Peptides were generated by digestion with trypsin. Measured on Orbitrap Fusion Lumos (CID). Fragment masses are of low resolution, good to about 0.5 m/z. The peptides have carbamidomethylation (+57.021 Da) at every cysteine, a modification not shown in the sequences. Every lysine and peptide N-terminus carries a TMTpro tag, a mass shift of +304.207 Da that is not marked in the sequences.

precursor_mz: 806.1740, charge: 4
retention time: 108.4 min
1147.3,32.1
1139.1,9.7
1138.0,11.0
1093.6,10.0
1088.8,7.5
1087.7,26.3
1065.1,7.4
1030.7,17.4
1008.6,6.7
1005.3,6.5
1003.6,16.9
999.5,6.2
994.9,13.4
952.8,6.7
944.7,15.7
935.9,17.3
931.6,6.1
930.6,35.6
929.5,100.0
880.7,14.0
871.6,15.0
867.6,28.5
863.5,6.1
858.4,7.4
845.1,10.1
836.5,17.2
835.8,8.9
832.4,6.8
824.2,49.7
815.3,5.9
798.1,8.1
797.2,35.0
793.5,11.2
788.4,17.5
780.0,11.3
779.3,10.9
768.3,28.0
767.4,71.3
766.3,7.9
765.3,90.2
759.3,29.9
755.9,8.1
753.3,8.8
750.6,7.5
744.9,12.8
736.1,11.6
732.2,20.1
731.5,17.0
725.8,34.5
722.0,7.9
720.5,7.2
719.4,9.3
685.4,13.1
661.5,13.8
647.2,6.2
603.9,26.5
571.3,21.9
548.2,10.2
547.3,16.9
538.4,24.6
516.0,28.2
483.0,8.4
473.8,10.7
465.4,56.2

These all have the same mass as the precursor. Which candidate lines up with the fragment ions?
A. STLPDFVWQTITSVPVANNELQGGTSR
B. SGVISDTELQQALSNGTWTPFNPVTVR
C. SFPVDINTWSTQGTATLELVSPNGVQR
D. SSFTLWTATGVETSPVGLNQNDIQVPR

B, sequence SGVISDTELQQALSNGTWTPFNPVTVR. Series b and y, matched ions: 4 for A, 19 for B, 2 for C and 1 for D.

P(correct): 99%
Peak assignments: 571.3 -> y5, 685.4 -> y6 +N, 832.4 -> y7 +F, 929.5 -> y8 +P, 465.4 -> y8 2+, 1030.7 -> y9 +T, 516.0 -> y9 2+, 744.9 -> y13 2+, 788.4 -> y14 2+ +S, 845.1 -> y15 2+ +L, 880.7 -> y16 2+ +A, 944.7 -> y17 2+ +Q, 1008.6 -> y18 2+ +Q, 1065.1 -> y19 2+ +L, 661.5 -> b4, 863.5 -> b6 +SD, 1093.6 -> b8 +TE, 767.4 -> b12 2+, 824.2 -> b13 2+ +L, 867.6 -> b14 2+ +S, 1003.6 -> b17 2+ +NGT, 1147.3 -> b19 2+ +WT, 858.4 -> b14-H2O 2+, 1087.7 -> b18-H2O 2+, 930.6 -> y8 isotope